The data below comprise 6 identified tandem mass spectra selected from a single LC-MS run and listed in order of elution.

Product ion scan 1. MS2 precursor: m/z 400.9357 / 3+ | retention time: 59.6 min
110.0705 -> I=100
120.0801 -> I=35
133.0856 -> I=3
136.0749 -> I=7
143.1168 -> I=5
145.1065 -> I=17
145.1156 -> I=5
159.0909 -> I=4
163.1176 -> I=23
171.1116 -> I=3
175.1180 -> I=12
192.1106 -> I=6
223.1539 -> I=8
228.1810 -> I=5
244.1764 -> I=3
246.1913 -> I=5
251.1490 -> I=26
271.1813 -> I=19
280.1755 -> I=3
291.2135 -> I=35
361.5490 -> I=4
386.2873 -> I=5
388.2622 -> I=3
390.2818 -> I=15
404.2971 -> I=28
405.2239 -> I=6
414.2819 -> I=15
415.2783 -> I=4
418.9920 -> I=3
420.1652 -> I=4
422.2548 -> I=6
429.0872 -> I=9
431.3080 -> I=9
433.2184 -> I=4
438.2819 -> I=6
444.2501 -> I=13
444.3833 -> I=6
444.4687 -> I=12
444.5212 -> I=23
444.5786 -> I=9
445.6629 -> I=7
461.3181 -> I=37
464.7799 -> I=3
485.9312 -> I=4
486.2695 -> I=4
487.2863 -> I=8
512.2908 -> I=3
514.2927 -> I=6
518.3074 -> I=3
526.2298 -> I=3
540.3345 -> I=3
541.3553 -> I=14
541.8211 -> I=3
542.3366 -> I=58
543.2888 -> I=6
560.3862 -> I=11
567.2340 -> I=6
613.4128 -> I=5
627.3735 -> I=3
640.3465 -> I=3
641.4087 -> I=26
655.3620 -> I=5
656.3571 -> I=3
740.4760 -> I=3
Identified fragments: 291.2135 = y1 +K(itraq4), 390.2818 = y2 +V, 461.3181 = y3 +A, 560.3862 = y4 +V, 244.1764 = b1 +(itraq4)-V, 414.2819 = b3 +GL, 542.3366 = b4 +Q, 641.4087 = b5 +V, 740.4760 = b6 +V, 386.2873 = a3, 613.4128 = a5
Peptide call: (itraq4)-VGLQVVAVK(itraq4)
Posterior probability: 0.99
Formula: C50[13C]6H101N13[15N]2O13 | Backbone bonds with an ion: 7 of 8 | From protein: 60 kDa heat shock protein, mitochondrial (HSPD1, P10809)

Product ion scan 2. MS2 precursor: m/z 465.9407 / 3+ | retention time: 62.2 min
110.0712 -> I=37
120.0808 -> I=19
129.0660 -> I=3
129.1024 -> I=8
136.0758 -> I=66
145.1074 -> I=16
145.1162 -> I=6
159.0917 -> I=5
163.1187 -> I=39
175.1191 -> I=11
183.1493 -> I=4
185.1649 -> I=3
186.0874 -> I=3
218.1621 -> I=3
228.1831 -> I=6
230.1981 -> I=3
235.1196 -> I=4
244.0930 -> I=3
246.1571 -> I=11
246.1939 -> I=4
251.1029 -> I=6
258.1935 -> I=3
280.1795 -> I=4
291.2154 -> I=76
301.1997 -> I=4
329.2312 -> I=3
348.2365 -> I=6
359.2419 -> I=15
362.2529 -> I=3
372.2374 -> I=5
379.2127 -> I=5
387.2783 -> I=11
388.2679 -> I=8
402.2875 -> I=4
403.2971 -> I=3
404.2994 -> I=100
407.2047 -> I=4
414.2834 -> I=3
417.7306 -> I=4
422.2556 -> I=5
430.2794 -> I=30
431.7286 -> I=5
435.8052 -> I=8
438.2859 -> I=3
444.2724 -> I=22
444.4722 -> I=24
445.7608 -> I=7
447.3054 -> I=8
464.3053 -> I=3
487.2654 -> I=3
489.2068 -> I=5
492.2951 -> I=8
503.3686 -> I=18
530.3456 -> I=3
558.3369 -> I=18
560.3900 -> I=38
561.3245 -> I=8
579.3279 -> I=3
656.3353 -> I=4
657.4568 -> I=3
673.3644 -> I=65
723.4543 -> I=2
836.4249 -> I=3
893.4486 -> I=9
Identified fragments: 291.2154 = y1 +K(itraq4), 404.2994 = y2 +L, 503.3686 = y3 +V, 560.3900 = y4 +G, 723.4543 = y5 +Y, 246.1571 = b1 +(itraq4)-T, 359.2419 = b2 +I, 430.2794 = b3 +A, 558.3369 = b4 +Q, 673.3644 = b5 +D, 836.4249 = b6 +Y, 893.4486 = b7 +G, 656.3353 = b5-NH3, 218.1621 = a1, 402.2875 = a3, 530.3456 = a4, 244.0930 = internal-QD, 136.0758 = imm. Y
Peptide call: (itraq4)-TIAQDYGVLK(itraq4)
Posterior probability: 0.99
Formula: C58[13C]6H106N14[15N]2O18 | Backbone bonds with an ion: 9 of 9 | From protein: Peroxiredoxin-1 (PRDX1, Q06830)

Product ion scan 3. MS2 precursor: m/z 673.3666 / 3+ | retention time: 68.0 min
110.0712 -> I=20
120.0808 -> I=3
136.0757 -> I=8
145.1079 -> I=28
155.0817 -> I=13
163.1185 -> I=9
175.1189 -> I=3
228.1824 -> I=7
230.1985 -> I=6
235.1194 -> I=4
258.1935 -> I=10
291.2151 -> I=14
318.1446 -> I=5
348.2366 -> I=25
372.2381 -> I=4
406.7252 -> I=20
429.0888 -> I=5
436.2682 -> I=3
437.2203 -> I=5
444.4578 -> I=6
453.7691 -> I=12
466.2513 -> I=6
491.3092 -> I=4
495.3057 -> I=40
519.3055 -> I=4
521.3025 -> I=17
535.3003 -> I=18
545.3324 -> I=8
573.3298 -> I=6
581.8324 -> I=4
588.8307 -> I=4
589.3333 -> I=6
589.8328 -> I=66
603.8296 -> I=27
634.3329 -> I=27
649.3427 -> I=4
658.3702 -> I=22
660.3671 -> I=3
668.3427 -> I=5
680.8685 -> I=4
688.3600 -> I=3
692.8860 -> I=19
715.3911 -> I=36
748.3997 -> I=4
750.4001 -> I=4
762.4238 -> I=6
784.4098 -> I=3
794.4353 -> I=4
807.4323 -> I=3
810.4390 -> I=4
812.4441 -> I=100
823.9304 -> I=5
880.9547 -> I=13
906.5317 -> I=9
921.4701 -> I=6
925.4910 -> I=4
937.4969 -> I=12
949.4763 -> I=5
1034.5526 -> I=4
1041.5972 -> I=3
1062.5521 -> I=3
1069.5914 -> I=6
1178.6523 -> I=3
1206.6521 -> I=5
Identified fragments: 291.2151 = y1 +K(itraq4), 348.2366 = y2 +G, 495.3057 = y3 +F, 658.3702 = y4 +Y, 715.3911 = y5 +G, 812.4441 = y6 +P, 406.7252 = y6²⁺, 692.8860 = y9²⁺ +K(itraq4)YH, 750.4001 = y10²⁺ +D, 823.9304 = y11²⁺ +F, 880.9547 = y12²⁺ +N, 258.1935 = b1 +(itraq4)-I, 372.2381 = b2 +N, 519.3055 = b3 +F, 634.3329 = b4 +D, 906.5317 = b5 +K(itraq4), 453.7691 = b5²⁺, 1069.5914 = b6 +Y, 535.3003 = b6²⁺, 1206.6521 = b7 +H, 603.8296 = b7²⁺, 680.8685 = b9²⁺ +PG, 230.1985 = a1, 491.3092 = a3, 1041.5972 = a6, 1178.6523 = a7, 155.0817 = internal-PG, 235.1194 = internal-HP, 318.1446 = internal-PGY, 436.2682 = internal-K(itraq4)Y, 573.3298 = internal-K(itraq4)YH, 649.3427 = internal-NFDK(itraq4), 110.0712 = imm. H, 120.0808 = imm. F, 136.0757 = imm. Y, 145.1079 = cleaved tag
Peptide call: (itraq4)-INFDK(itraq4)YHPGYFGK(itraq4)
Posterior probability: 0.99
Formula: C89[13C]9H140N21[15N]3O22 | Backbone bonds with an ion: 12 of 12 | From protein: Large ribosomal subunit protein uL15 (RPL27A, P46776)

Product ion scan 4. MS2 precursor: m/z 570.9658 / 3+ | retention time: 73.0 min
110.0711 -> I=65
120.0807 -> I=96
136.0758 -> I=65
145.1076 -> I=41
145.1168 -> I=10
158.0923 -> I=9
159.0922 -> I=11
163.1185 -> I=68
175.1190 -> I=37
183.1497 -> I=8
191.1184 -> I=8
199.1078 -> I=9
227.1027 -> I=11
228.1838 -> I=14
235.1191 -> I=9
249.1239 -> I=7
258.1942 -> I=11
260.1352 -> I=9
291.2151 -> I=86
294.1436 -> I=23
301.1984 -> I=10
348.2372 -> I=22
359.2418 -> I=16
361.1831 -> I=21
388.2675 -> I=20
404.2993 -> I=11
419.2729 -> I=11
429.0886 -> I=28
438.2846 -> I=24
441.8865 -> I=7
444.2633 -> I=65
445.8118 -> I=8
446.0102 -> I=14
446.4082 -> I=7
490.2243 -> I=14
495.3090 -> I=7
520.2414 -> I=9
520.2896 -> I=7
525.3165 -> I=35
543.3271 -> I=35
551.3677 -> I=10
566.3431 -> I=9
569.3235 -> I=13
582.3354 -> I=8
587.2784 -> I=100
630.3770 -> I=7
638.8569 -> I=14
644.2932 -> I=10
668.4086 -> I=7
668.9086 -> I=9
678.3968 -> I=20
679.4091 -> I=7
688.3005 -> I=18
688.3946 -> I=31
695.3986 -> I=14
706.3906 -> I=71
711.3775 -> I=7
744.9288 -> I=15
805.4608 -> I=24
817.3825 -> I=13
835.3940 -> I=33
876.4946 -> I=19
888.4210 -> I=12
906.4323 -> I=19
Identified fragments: 175.1190 = y1 +R, 361.1831 = y3 +GE, 490.2243 = y4 +E, 587.2784 = y5 +P, 294.1436 = y5²⁺, 835.3940 = y7 +FT, 906.4323 = y8 +A, 258.1942 = b1 +(itraq4)-I, 359.2418 = b2 +T, 543.3271 = b4 +PS, 706.3906 = b5 +Y, 805.4608 = b6 +V, 876.4946 = b7 +A, 158.0923 = y1-NH3, 817.3825 = y7-H2O, 888.4210 = y8-H2O, 438.2846 = b3-H2O, 525.3165 = b4-H2O, 678.3968 = a5, 199.1078 = internal-TP, 227.1027 = internal-PE, 249.1239 = internal-FT, 120.0807 = imm. F, 136.0758 = imm. Y, 145.1076 = cleaved tag
Peptide call: (itraq4)-ITPSYVAFTPEGER
Posterior probability: 0.99
Formula: C75[13C]3H119N18[15N]O24 | Backbone bonds with an ion: 10 of 13 | From protein: Endoplasmic reticulum chaperone BiP (HSPA5, P11021)

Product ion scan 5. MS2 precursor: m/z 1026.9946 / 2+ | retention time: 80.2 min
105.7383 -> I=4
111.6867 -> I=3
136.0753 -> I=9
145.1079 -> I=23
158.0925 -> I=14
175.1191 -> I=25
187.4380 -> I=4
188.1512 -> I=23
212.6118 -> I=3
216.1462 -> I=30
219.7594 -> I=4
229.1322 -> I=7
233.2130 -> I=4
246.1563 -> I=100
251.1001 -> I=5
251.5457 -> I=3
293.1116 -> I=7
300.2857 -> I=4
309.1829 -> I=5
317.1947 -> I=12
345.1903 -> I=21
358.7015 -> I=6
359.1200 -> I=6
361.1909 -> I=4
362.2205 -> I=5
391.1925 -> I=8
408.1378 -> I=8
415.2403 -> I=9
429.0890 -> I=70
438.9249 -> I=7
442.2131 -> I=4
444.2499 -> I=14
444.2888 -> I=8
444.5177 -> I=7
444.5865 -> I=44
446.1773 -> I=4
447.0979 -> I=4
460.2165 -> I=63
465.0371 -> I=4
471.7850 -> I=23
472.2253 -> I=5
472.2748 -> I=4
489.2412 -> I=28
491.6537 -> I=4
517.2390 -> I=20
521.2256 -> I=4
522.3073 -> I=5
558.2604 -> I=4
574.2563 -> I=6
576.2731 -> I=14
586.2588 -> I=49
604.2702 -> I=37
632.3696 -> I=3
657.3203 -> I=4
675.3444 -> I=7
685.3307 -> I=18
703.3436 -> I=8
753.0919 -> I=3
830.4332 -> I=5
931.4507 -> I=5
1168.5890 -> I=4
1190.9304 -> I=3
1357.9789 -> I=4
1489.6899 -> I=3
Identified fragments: 175.1191 = y1 +R, 246.1563 = y2 +A, 489.2412 = y4 +QD, 830.4332 = y7 +LID, 216.1462 = b1 +(itraq4)-A, 345.1903 = b2 +E, 460.2165 = b3 +D, 517.2390 = b4 +G, 604.2702 = b5 +S, 703.3436 = b6 +V, 931.4507 = b8 +ID, 158.0925 = y1-NH3, 229.1322 = y2-NH3, 586.2588 = b5-H2O, 685.3307 = b6-H2O, 188.1512 = a1, 317.1947 = a2, 576.2731 = a5, 675.3444 = a6, 293.1116 = internal-YE, 359.1200 = internal-DQD, 408.1378 = internal-DYE, 521.2256 = internal-IDYE, 136.0753 = imm. Y, 145.1079 = cleaved tag
Peptide call: (itraq4)-AEDGSVIDYELIDQDAR
Posterior probability: 0.98
Formula: C84[13C]3H137N22[15N]O34 | Backbone bonds with an ion: 11 of 16 | From protein: Annexin A2 (ANXA2, P07355)

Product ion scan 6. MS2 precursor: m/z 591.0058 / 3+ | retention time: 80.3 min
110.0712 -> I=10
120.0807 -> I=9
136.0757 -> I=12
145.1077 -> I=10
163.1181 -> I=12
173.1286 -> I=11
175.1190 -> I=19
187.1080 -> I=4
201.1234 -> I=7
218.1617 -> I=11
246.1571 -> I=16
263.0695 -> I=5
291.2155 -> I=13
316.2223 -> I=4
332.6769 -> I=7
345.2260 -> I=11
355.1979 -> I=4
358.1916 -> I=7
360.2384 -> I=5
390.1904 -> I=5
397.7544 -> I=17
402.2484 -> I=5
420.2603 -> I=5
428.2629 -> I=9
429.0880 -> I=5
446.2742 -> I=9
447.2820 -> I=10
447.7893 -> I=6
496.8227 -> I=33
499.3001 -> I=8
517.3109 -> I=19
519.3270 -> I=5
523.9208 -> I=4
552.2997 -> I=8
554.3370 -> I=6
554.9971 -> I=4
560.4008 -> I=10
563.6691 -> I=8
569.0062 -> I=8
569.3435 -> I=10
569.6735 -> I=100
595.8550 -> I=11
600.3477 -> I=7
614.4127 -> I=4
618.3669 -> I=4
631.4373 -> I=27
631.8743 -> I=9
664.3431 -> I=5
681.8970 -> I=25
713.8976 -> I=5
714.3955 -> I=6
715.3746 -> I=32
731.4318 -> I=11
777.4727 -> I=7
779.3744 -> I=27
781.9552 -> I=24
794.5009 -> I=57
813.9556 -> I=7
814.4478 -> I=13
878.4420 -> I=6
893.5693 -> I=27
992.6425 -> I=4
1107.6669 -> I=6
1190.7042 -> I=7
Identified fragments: 175.1190 = y1 +R, 560.4008 = y3 +LK(itraq4), 631.4373 = y4 +A, 316.2223 = y4²⁺, 794.5009 = y5 +Y, 397.7544 = y5²⁺, 893.5693 = y6 +V, 992.6425 = y7 +V, 496.8227 = y7²⁺, 1107.6669 = y8 +D, 554.3370 = y8²⁺, 713.8976 = y11²⁺ +TAM(ox), 246.1571 = b1 +(itraq4)-T, 345.2260 = b2 +V, 446.2742 = b3 +T, 517.3109 = b4 +A, 664.3431 = b5 +M(ox), 779.3744 = b6 +D, 878.4420 = b7 +V, 614.4127 = y4-NH3, 777.4727 = y5-NH3, 1190.7042 = y9-CH4SO, 681.8970 = y11-CH4SO²⁺, 428.2629 = b3-H2O, 499.3001 = b4-H2O, 600.3477 = b5-CH4SO, 715.3746 = b6-CH4SO, 814.4478 = b7-CH4SO, 218.1617 = a1, 569.6735 = precursor-CH4SO³⁺, 173.1286 = internal-VT-CO, 201.1234 = internal-VT, 263.0695 = internal-M(ox)D, 136.0757 = imm. Y, 145.1077 = cleaved tag, 714.3955 = y11²⁺ isotope
Peptide call: (itraq4)-TVTAM(ox)DVVYALK(itraq4)R
Posterior probability: 0.99
Formula: C73[13C]6H135N19[15N]2O22S | Backbone bonds with an ion: 11 of 12 | From protein: Histone H4 (H4C1, P62805)

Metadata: The origin of the sample is Homo sapiens. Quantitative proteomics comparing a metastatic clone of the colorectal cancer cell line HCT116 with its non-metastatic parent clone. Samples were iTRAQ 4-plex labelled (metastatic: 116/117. The sample: strain: HCT116; material: cells; health: colorectal cancer; itraq mix: metastatic clone (116, 117) vs non-metastatic parent clone (114, 115). Digestion was done with trypsin. MS used: LTQ Orbitrap Velos.